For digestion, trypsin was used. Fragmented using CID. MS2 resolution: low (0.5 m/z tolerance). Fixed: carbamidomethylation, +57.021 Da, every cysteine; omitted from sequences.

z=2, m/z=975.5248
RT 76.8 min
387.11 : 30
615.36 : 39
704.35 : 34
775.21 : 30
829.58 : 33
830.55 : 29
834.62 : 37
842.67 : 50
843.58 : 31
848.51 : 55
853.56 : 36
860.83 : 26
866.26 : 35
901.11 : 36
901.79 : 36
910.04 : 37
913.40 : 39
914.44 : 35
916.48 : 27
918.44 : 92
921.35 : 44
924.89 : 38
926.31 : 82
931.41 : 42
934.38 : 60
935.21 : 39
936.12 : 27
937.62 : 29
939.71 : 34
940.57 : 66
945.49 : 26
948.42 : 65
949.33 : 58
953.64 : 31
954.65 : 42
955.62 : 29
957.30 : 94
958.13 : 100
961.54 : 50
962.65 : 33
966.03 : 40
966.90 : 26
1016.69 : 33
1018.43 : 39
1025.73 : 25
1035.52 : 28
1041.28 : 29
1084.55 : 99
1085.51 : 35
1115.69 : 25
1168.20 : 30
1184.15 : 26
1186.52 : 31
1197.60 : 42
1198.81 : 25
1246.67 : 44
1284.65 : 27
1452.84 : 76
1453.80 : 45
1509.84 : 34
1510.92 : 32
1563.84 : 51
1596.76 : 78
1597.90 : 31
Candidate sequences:
1. NPAASGPASLLPAVVAFPDR	confident, 99%
Calculated mass: 1949.0371 Da; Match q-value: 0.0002; Observed mass: 1949.035 Da; Residues the ladder does not order: P2-A3, P7-A8, L11-V14, V15-F17, P18-R20
Assignments: 387.11 -> y3, 704.35 -> y6, 834.62 -> y17^2, 918.44 -> y19^2, 1084.55 -> y10, 1085.51 -> y10+i, 1197.60 -> y11, 1246.67 -> b14, 1284.65 -> y12, 1452.84 -> y14, 1453.80 -> y14+i, 1509.84 -> y15, 1510.92 -> y15+i, 1563.84 -> b17, 1596.76 -> y16, 1597.90 -> y16+i